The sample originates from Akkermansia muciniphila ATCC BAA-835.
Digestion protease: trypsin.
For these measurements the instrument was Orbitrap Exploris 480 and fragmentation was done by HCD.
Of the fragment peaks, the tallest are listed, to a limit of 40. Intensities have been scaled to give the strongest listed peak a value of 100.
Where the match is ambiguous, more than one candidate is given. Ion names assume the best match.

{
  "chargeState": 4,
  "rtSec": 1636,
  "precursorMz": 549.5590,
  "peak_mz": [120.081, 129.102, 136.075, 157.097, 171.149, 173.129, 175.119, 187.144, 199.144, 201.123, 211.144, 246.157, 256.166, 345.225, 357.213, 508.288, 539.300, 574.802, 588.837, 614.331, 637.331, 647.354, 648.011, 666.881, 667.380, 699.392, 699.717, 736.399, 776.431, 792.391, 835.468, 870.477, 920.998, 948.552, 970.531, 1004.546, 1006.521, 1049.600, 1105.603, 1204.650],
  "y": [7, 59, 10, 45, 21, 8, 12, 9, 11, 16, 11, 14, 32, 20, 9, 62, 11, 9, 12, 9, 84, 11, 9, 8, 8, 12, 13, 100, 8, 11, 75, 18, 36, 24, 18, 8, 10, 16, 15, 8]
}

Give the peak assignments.
175.119 = y1; 246.157 = y2; 345.225 = y3; 508.288 = y4; 637.331 = y5; 736.399 = y6; 835.468 = y7; 948.552 = y8; 1049.600 = y9; 776.431 = y13 2+; 870.477 = y15 2+; 920.998 = y16 2+; 614.331 = y16 3+; 970.531 = y17 2+; 647.354 = y17 3+; 699.392 = y19 3+; 157.097 = b2; 256.166 = b3; 129.102 = a2; 171.149 = internal VV-CO; 173.129 = internal VT-CO; 199.144 = internal VV; 201.123 = internal VT; 357.213 = internal GVVT; 136.075 = Imm-Y

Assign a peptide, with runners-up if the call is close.
1) VGVVTSTKMDKTIVVEYVAR (0.99)

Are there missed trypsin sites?
After K8 and K11; 2 in total.